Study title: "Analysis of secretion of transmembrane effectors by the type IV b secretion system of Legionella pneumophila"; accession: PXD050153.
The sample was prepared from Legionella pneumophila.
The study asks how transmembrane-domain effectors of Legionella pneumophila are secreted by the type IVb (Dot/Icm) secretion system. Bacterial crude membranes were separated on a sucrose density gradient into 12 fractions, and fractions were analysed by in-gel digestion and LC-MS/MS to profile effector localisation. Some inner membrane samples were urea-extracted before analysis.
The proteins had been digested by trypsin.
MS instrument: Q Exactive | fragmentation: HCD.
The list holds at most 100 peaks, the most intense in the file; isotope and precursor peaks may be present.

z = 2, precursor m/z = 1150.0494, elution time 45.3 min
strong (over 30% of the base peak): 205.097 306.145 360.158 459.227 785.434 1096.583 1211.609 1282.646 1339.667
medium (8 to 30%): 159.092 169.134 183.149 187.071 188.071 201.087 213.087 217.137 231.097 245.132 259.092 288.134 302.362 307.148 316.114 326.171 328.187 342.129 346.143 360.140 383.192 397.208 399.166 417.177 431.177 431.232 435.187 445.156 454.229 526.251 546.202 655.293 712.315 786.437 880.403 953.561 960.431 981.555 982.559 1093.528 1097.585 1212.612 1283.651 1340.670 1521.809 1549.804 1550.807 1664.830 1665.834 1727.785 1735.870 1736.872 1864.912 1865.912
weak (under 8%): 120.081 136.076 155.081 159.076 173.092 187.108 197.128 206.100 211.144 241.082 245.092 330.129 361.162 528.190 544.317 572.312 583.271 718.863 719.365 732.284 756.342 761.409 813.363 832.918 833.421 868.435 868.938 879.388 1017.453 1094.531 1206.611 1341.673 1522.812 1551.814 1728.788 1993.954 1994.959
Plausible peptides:
1. IMDVLGRPVDDAGPIDAEETW (prob. 0.99)
Modified residues: none
Molecular formula: C100H155N25O35S
Matched intensity: 88%
Bond coverage: 17 of 20
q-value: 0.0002
Source protein: ATP synthase subunit beta (atpD, Q5ZRA1)
Location: 86-106
Protein's organism: Legionella pneumophila
Observed mass: 2298.084 Da
Peptide ends: one end was not made by the enzyme
Stretches of unproven order: I1-M2, G6-R7, P8-V9
Ion assignments: int(GP) 155.081, int(DA-CO) 159.076, immonium W 159.092, int(PV-CO) 169.134, int(AE-CO) 173.092, int(PI-CO) 183.149, int(DA) 187.071, int(PV) 197.128, int(AE) 201.087, y1+ 205.097, y1+ 13C 206.100, int(PI) 211.144, int(ET-H2O) 213.087, a2+ 217.137, int(ET) 231.097, int(EE-H2O) 241.082, b2+ 245.132, int(EE) 259.092, y2-H2O+ 288.134, y2+ 306.145, y2+ 13C 307.148, int(DAE) 316.114, int(PID) 326.171, int(DVL) 328.187, int(VDD) 330.129, int(EET-H2O) 342.129, int(MDV) 346.143, int(EET) 360.140, b3+ 360.158, b3+ 13C 361.162, int(GPID) 383.192, int(PIDA) 397.208, y3-H2O+ 417.177, int(AEET) 431.177, a4+ 431.232, y3+ 435.187, int(DAEE) 445.156, b4+ 459.227, int(PIDAE) 526.251, a5+ 544.317, b5+ 572.312, int(PIDAEE) 655.293, b14++ 718.863, b14++ 13C 719.365, y6-H2O+ 732.284, b7+ 785.434, b7+ 13C 786.437, b16++ 832.918, b16++ 13C 833.421, b17++ 868.435, b17++ 13C 868.938, a9+ 953.561, y8+ 960.431, b9+ 981.555, b9+ 13C 982.559, y9+ 1017.453, b10+ 1096.583, b10+ 13C 1097.585, b11+ 1211.609, b11+ 13C 1212.612, b12+ 1282.646, b12+ 13C 1283.651, b13+ 1339.667, b13+ 13C 1340.670, b13+ 13C2 1341.673, a15+ 1521.809, a15+ 13C 1522.812, b15+ 1549.804, b15+ 13C 1550.807, b15+ 13C2 1551.814, b16+ 1664.830, b16+ 13C 1665.834, y16+ 1727.785, y16+ 13C 1728.788, b17+ 1735.870, b17+ 13C 1736.872, b18+ 1864.912, b18+ 13C 1865.912, b19+ 1993.954, b19+ 13C 1994.959